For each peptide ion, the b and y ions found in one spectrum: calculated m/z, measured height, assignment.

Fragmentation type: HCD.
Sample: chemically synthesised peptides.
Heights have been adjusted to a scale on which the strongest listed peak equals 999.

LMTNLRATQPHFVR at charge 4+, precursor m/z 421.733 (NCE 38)
175.119	879	y1
274.187	220	y2
279.661	310	y4++
328.187	270	y5++
421.256	949	y3
480.600	50	y12+++
524.281	40	y13+++
556.310	140	y9++
558.315	619	y4
612.852	160	y10++
655.367	999	y5
669.873	280	y11++
720.397	450	y12++
783.426	60	y6
884.474	50	y7
955.511	120	y8

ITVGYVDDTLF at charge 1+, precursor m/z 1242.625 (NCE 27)
215.139	228	b2
279.170	89	y2
314.207	76	b3
371.229	392	b4
380.218	38	y3
495.245	25	y4
534.292	999	b5
610.272	38	y5
633.361	619	b6
709.340	177	y6
748.388	480	b7
863.415	746	b8
872.404	63	y7
929.425	139	y8
964.462	746	b9
1028.494	177	y9
1077.546	253	b10
1129.541	38	y10

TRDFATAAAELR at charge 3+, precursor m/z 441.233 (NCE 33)
175.119	280	y1
244.645	20	y4++
258.156	40	b2
280.164	20	y5++
288.203	699	y2
296.148	20	b5++
346.672	50	b6++
373.183	310	b3
417.246	400	y3
488.283	939	y4
520.251	310	b4
559.320	999	y5
591.289	490	b5
630.357	420	y6
692.336	230	b6
731.405	100	y7
763.373	210	b7
834.410	50	b8

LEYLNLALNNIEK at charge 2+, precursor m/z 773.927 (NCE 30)
147.113	60	y1
243.134	999	b2
276.155	90	y2
389.239	60	y3
406.197	519	b3
503.282	110	y4
519.281	30	b4
617.325	320	y5
633.324	80	b5
730.409	450	y6
746.408	60	b6
801.446	919	y7
914.531	470	y8
1028.573	829	y9
1141.658	310	y10
1304.721	280	y11

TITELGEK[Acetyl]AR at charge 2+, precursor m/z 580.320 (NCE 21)
175.119	50	y1
215.139	450	b2
246.156	60	y2
316.187	130	b3
358.208	30	y6++
416.262	70	y3
445.229	180	b4
473.254	539	y8++
529.796	30	y9++
545.304	120	y4
558.313	180	b5
602.326	809	y5
615.335	30	b6
715.410	340	y6
744.377	20	b7
844.452	200	y7
914.483	20	b8
945.500	999	y8
985.520	20	b9

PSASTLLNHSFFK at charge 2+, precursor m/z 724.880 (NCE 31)
147.113	666	y1
185.092	888	b2
256.129	703	b3
294.181	666	y2
343.161	370	b4
441.250	444	y3
504.759	148	b10++
528.282	592	y4
597.319	148	y10++
632.838	185	y11++
665.341	592	y5
676.354	444	y12++
779.383	962	y6
892.468	999	y7
921.479	148	b9
1005.552	592	y8
1106.599	518	y9
1193.631	592	y10
1264.668	407	y11
1351.700	407	y12

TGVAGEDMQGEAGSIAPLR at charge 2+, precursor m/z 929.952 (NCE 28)
159.076	50	b2
175.119	100	y1
258.145	360	b3
288.203	20	y2
329.182	160	b4
385.256	899	y3
386.203	50	b5
456.293	679	y4
515.246	140	b6
569.377	120	y5
630.273	200	b7
656.409	130	y6
713.430	440	y7
761.313	90	b8
765.865	50	y15++
784.468	500	y8
801.383	270	y16++
850.917	70	y17++
889.372	220	b9
913.510	160	y9
946.393	60	b10
970.532	999	y10
1075.436	130	b11
1098.590	480	y11
1146.473	120	b12
1203.495	40	b13
1229.631	290	y12
1344.658	370	y13
1403.611	70	b15
1473.700	100	y14
1474.648	110	b16
1530.722	300	y15
1601.759	80	y16

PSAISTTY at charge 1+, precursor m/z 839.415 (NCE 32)
182.081	20	y1
185.092	170	b2
256.129	999	b3
283.129	90	y2
369.213	350	b4
384.177	20	y3
456.245	130	b5
471.209	20	y4
557.293	30	b6
658.341	30	b7

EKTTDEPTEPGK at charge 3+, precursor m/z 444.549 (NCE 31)
147.113	100	y1
151.097	20	y3++
204.134	120	y2
258.145	50	b2
301.187	999	y3
314.669	559	y6++
359.193	30	b3
430.230	90	y4
460.240	20	b4
531.277	260	y5
575.267	110	b5
628.330	490	y6
704.310	60	b6

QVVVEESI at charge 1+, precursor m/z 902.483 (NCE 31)
132.102	60	y1
219.134	90	y2
228.134	789	b2
327.203	999	b3
348.177	80	y3
426.271	260	b4
555.314	120	b5
576.288	70	y5
684.356	90	b6
771.388	40	b7